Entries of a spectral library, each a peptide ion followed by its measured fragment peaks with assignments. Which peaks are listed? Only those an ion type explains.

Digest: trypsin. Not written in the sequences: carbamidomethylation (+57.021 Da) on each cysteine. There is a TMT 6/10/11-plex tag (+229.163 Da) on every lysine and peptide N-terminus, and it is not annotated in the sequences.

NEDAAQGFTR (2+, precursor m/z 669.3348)
{112.086, 76} immonium R-NH3
{120.080, 891} immonium F
{157.109, 82} y1-H2O+
{158.092, 432} y1-NH3+
{175.118, 999} y1+
{187.071, 46} int(DA)
{200.102, 81} int(AQ)
{205.096, 117} int(GF)
{230.170, 318} cleaved tag
{249.123, 49} int(FT)
{259.138, 134} y2-NH3+
{344.211, 53} b1+
{423.228, 41} y3+
{445.261, 91} a2+
{463.228, 82} y4-NH3+
{473.253, 241} b2+
{480.255, 50} y4+
{588.279, 613} b3+
{591.286, 112} y5-NH3+
{659.317, 326} b4+
{660.326, 390} prec-H2O++
{660.819, 414} prec-NH3++
{702.362, 66} a5+
{730.354, 366} b5+
{750.387, 608} y7+
{830.420, 49} a6+
{858.415, 125} b6+
{865.419, 249} y8+
{915.432, 354} b7+
{994.449, 85} y9+
{1062.505, 83} b8+
{1063.516, 104} b8+ isotope
{1163.545, 69} b9+
Assignment confidence: very high, 99%